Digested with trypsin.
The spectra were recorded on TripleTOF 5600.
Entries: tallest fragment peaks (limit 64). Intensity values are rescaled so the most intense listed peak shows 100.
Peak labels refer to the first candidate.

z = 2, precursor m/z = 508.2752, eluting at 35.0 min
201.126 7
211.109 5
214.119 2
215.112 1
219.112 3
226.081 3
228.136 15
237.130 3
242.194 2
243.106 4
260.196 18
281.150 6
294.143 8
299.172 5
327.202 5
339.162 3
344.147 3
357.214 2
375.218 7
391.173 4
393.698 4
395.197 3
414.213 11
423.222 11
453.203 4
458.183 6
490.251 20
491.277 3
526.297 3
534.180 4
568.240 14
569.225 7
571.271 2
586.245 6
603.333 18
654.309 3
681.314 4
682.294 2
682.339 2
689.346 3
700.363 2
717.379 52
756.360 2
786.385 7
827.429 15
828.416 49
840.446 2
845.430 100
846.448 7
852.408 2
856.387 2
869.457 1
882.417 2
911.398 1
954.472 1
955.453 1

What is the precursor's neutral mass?
Using (m/z − 1.00728) × 2, the mass is 1014.536 Da.

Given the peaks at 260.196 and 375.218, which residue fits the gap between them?
Difference 115.022, in line with aspartate (D) (residue mass 115.027).

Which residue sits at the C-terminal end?
K (lysine).

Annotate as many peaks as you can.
{"260.196": "y2 +IK", "375.218": "y3 +D", "490.251": "y4 +D", "603.333": "y5 +L", "717.379": "y6 +N", "845.430": "y7 +Q", "423.222": "y7++", "299.172": "b3 +AVQ", "526.297": "b5 +NL", "756.360": "b7 +DD", "357.214": "y3-H2O", "827.429": "y7-H2O", "828.416": "y7-NH3", "414.213": "y7-H2O++", "395.197": "b4-H2O", "852.408": "b8-NH3", "344.147": "internal LDD"}

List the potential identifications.
AVQNLDDIK
Confidence: 99%